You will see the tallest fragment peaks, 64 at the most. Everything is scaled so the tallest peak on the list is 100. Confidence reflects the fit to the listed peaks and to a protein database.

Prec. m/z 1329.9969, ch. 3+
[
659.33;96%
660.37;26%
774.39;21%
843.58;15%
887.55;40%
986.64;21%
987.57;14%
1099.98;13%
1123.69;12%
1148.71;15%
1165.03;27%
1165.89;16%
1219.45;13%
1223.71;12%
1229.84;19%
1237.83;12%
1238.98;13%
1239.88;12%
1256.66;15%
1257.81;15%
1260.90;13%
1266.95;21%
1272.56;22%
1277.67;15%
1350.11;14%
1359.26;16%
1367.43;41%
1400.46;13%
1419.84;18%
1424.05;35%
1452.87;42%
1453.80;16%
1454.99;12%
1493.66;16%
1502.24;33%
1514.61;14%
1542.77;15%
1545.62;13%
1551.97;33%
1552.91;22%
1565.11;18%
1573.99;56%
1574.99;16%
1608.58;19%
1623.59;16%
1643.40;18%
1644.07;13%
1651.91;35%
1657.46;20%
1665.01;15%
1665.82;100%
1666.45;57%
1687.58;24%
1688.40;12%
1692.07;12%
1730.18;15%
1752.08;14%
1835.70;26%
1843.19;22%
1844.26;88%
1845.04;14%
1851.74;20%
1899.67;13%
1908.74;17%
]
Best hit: SSKPSEAGVGSGVIYQINNNSAYIVTNNHVIDGANEIR 90%
Elemental formula: C170H271N51O60; Monoisotopic mass: 3986.9722 Da; Explained intensity: 36%; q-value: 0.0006; Protein: Serine protease HtrA-like (NWMN_1621, A0A0H3K902); Taxon: Staphylococcus aureus; Observed mass: 3986.969 Da; Order not shown by the fragments: S1-V9, G10-I14, Q16-I17, N18-Y23, T26-N27, G33-R38
Ions assigned: 659.33 y6, 774.39 y7, 887.55 y8, 986.64 y9, 1123.69 y10, 1237.83 y11, 1452.87 y13, 1551.97 y14, 1665.01 y15, 1165.03 y21(2+), 843.58 b9, 1256.66 b14, 1419.84 b15, 1219.45 b24(2+), 1665.82 b32(2+), 660.37 y6 iso1, 1453.80 y13 iso1, 1552.91 y14 iso1

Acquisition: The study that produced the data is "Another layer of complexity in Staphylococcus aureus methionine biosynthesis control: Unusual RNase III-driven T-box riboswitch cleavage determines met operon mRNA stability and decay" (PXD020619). The origin of the sample is Staphylococcus aureus subsp. aureus str. Newman. Sample conditions: strain: Newman; material: cells; medium: chemically defined medium without methionine; treatment: methionine addition after methionine deprivation; dose: 10 mM methionine; time: 240 min after methionine addition; method: Orbitrap Elite, label-free. The proteins had been digested by trypsin. Spectra were acquired by CID fragmentation. The fragment scans are low resolution (about ±0.5 m/z).